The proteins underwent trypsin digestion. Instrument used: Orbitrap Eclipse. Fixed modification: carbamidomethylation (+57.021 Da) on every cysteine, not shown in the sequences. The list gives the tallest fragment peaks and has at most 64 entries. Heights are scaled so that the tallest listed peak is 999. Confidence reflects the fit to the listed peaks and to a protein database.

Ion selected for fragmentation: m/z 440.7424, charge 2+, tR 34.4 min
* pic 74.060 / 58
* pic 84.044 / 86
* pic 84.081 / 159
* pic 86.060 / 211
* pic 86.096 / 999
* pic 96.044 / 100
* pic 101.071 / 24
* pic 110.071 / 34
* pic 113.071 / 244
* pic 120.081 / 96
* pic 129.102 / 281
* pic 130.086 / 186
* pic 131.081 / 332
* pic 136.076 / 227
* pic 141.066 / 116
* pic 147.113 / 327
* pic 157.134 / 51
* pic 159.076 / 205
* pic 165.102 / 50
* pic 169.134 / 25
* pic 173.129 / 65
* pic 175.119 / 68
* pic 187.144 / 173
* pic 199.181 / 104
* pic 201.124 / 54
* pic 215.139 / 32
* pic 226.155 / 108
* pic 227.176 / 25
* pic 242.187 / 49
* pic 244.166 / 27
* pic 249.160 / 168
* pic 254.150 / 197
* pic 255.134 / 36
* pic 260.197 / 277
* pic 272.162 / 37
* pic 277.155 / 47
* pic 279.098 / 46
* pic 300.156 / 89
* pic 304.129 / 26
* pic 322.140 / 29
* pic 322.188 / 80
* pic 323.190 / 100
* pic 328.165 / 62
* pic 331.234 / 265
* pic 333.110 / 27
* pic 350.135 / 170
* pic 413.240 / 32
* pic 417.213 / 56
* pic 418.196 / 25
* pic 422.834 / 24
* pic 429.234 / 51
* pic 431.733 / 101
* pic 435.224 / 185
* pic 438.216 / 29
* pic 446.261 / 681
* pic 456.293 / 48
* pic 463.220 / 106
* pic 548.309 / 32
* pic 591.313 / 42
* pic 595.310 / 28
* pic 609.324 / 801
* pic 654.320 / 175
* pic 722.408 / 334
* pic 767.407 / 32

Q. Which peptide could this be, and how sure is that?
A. GTLYN[+0.9840]AIK, confident, 99%

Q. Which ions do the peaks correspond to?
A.
- y1, 147.113
- y2, 260.197
- y3, 331.234
- y4, 446.261
- y5, 609.324
- y6, 722.408
- b2, 159.076
- b3, 272.162
- b4, 435.224
- y1-H2O, 129.102
- y1-NH3, 130.086
- y2-H2O, 242.187
- y4-NH3, 429.234
- b2-H2O, 141.066
- b3-H2O, 254.150
- b4-H2O, 417.213
- a2, 131.081
- a3, 244.166
- prec-H2O++, 431.733
- int TL-CO, 187.144
- int TL, 215.139
- int LY-CO, 249.160
- int LY, 277.155
- int YN[+0.9840], 279.098
- int N[+0.9840]AI, 300.156
- int YN[+0.9840]A, 350.135
- int LYN[+0.9840]A, 463.220
- Imm-T, 74.060
- Imm-K-NH3, 84.081
- Imm-L/I, 86.096
- Imm-Y, 136.076